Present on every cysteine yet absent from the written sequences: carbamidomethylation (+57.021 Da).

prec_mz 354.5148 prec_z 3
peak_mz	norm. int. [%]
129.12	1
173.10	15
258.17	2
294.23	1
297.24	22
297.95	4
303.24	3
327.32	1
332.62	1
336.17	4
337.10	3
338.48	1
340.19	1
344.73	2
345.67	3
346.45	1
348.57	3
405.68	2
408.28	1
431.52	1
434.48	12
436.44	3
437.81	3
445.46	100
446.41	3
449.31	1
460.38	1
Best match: unassigned
Observed mass: 1060.523 Da

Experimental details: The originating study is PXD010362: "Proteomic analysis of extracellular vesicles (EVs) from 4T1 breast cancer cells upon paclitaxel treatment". This sample is of Mus musculus origin. Recorded for this sample: strain: 4T1; material: extracellular vesicles; treatment: vehicle (cremophor); time: 72 h; medium: EV-depleted medium with 5% FBS. The measurements were made on LTQ Orbitrap Elite. Fragment m/z values are accurate only to about 0.5.